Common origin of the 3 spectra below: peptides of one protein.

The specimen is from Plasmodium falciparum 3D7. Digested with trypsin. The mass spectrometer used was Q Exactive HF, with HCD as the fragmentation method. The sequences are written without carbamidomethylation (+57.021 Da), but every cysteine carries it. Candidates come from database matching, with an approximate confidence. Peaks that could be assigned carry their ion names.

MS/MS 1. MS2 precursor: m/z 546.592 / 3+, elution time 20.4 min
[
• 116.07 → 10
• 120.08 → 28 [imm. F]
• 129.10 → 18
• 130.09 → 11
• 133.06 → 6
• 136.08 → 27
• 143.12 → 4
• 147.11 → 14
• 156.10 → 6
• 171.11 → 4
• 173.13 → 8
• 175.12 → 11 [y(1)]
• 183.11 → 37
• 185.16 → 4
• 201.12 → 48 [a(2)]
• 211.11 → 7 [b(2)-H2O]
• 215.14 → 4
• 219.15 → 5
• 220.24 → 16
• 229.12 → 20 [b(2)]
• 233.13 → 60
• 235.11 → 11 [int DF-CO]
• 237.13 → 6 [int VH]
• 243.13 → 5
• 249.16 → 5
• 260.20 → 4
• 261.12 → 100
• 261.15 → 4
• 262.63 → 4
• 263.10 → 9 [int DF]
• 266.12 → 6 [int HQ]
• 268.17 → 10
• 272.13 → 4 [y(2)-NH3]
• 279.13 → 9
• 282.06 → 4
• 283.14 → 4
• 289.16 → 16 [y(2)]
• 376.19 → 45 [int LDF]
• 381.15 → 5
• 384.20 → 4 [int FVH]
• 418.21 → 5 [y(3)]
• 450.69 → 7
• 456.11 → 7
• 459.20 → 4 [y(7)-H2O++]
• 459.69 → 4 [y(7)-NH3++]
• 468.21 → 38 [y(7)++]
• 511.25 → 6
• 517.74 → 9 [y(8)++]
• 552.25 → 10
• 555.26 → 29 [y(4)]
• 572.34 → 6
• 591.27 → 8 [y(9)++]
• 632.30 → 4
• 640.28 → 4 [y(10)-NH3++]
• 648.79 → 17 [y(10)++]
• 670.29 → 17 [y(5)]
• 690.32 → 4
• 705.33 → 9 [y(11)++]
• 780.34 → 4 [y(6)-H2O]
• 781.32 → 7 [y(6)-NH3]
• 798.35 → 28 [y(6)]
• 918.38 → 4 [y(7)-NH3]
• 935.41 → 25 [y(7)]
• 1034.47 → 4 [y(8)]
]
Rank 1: EVLDFVHQDHENR
Conf.: near certain, 99%

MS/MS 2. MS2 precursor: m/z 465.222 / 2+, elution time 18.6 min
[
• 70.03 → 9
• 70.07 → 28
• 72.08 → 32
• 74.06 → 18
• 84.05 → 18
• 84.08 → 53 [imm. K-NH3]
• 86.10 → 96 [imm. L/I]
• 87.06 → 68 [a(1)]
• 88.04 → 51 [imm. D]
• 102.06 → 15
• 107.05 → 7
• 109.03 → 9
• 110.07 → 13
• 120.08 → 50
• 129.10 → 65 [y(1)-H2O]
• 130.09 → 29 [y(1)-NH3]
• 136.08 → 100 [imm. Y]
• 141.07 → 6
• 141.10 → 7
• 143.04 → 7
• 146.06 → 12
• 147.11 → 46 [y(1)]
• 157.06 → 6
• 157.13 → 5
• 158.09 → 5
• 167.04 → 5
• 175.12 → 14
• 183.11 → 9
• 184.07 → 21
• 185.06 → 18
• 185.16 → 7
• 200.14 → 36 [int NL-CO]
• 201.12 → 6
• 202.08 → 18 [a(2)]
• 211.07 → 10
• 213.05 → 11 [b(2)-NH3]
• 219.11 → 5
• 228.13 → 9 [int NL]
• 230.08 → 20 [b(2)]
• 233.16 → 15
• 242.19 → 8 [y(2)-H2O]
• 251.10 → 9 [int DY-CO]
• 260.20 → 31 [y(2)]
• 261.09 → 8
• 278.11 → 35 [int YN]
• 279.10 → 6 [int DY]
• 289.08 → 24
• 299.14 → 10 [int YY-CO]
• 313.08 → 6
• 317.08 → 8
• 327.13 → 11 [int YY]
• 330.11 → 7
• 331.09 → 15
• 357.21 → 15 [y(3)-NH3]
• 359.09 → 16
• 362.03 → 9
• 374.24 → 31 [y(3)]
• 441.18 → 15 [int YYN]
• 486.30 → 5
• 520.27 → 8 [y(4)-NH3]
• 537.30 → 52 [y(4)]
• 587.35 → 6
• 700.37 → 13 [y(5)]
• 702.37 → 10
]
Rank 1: NDYYNLK
Conf.: near certain, 99%

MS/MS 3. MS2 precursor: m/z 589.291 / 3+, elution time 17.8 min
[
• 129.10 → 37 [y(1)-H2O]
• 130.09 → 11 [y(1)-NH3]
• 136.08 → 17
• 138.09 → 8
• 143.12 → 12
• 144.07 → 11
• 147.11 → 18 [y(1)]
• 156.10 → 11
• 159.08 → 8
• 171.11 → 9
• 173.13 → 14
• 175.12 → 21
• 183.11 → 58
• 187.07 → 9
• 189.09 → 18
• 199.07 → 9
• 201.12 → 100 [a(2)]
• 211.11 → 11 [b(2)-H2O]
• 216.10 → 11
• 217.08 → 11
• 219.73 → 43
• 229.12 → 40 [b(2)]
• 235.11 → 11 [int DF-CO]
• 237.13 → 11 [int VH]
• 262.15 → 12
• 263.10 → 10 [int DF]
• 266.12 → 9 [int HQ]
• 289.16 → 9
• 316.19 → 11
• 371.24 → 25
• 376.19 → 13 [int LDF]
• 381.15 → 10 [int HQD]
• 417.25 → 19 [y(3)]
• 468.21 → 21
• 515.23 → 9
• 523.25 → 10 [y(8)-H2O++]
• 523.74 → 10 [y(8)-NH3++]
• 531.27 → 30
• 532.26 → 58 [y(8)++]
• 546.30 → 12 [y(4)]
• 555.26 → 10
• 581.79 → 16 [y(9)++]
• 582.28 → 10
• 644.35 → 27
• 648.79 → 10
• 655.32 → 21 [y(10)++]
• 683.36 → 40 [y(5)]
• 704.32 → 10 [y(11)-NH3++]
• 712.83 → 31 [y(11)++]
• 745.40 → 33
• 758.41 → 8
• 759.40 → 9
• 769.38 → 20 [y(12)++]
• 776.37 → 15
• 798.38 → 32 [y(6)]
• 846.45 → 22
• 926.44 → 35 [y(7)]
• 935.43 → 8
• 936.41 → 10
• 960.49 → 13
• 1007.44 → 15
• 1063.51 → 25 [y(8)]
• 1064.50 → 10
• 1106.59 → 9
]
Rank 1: EVLDFVHQDHENRK
Conf.: near certain, 99%

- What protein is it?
  Translocation protein SEC63, putative (PF3D7_1318800, Q8IEC8).

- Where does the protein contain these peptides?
  NDYYNLK (55-61), EVLDFVHQDHENR (413-425), EVLDFVHQDHENRK (413-426).

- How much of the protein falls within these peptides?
  The protein has 651 residues and they cover 21 of them (3%).